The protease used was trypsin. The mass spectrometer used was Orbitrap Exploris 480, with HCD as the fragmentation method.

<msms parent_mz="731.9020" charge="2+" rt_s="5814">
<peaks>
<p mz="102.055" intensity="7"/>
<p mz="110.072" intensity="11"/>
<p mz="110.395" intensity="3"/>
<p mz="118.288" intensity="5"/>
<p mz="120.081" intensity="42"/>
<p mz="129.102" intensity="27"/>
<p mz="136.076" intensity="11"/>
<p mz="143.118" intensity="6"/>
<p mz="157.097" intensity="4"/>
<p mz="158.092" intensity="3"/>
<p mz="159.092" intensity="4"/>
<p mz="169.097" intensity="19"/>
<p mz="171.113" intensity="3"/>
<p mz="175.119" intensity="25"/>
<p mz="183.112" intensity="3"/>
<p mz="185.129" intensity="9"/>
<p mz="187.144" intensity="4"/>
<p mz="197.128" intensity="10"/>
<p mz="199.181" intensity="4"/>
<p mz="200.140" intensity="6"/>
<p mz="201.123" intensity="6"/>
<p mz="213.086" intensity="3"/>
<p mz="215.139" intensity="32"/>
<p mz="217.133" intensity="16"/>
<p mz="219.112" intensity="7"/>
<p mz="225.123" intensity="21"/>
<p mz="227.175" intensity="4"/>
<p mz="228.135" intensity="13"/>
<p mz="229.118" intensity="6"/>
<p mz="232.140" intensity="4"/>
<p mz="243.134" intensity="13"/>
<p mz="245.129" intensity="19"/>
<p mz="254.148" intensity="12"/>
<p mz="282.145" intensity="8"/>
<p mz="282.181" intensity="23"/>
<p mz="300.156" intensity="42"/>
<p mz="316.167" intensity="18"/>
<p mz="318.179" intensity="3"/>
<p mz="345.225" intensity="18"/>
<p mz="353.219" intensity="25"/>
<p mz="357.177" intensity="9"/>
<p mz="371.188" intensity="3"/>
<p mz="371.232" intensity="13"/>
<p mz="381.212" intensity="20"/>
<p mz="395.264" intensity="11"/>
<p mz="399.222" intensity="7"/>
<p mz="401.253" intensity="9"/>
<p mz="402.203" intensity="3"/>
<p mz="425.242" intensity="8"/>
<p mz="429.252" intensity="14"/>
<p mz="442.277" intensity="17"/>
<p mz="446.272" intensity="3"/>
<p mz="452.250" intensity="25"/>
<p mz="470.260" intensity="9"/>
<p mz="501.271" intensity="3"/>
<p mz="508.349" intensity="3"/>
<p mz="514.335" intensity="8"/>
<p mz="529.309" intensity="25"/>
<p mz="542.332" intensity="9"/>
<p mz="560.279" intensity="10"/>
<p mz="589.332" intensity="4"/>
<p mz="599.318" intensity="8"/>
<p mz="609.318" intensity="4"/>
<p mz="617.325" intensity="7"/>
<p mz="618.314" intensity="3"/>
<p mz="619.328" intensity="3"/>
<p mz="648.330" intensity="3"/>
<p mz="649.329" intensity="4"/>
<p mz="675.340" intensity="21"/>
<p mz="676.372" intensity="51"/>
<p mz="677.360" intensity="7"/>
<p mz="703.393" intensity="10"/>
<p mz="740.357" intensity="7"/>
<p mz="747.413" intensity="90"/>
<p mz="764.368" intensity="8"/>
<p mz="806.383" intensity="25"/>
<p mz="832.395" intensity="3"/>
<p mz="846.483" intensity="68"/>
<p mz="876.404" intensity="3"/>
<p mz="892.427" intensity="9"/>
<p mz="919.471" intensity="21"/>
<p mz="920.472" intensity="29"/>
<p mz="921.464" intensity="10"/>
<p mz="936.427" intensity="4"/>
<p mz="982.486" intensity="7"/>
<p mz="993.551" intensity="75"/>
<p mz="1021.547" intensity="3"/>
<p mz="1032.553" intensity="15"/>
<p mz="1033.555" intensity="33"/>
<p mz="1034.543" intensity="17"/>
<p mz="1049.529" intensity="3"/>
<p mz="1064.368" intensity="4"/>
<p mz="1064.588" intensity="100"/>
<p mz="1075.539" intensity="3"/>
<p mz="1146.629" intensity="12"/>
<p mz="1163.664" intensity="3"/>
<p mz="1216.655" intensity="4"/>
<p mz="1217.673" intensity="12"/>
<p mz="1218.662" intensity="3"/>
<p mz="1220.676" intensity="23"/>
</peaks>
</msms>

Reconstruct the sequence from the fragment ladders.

The precursor, m/z 731.9020 with charge state 2+, has neutral mass 1461.789 Da.

Reading the y ions from the C-terminus, with water plus a proton (19.018) as the start:
y1 175.119: +156.101 = R
y2 232.140: +57.021 = G
y3 345.225: +113.085 = L/I
y4 442.277: +97.052 = P
y5 529.309: +87.032 = S
y6 676.372: +147.063 = F
y7 747.413: +71.041 = A
y8 846.483: +99.070 = V
y9 993.551: +147.068 = F
y10 1064.588: +71.037 = A
y11 1163.664: +99.076 = V
y12 1220.676: +57.012 = G
From: last y ion; to: whole peptide (MH+); difference: 242.12 = a gap that fits E + L/I, or K + N, or N + Q (order open)

b series, N-terminal residue first, counted from a proton (1.007):
b2 243.134: +242.127 = a gap that fits E + L/I, or K + N (order open)
b3 300.156: +57.022 = G
b4 399.222: +99.066 = V
b5 470.260: +71.038 = A
b6 617.325: +147.065 = F

Sequence with mass gaps: {242.127}GVAFVAFSPLGR. Mass does not tell L from I, so L stands for either.

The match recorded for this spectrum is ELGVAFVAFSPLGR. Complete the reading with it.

EL accounts for the 242.127 gap (calc. 242.127).
Calculated mass 1461.798 Da; observed 1461.789 Da.

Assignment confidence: 90%
Assigned peaks:
a(1)+: 102.06
immonium F: 120.08
int. GV-CO: 129.10
int. LG-CO: 143.12
int. GV: 157.10
y(1)-NH3+: 158.09
int. LG: 171.11
y(1)+: 175.12
a(2)+: 215.14
int. AF: 219.11
b(2)-H2O+: 225.12
int. GVA: 228.14
y(2)+: 232.14
b(2)+: 243.13
b(3)-H2O+: 282.15
b(3)+: 300.16
int. VAF: 318.18
y(3)+: 345.23
a(4)+: 371.23
b(4)-H2O+: 381.21
b(4)+: 399.22
y(4)+: 442.28
b(5)-H2O+: 452.25
b(5)+: 470.26
y(5)+: 529.31
a(6)+: 589.33
b(6)-H2O+: 599.32
b(6)+: 617.33
y(6)+: 676.37
y(7)+: 747.41
y(8)+: 846.48
y(9)+: 993.55
y(10)+: 1064.59
y(11)-NH3+: 1146.63
y(11)+: 1163.66
y(12)+: 1220.68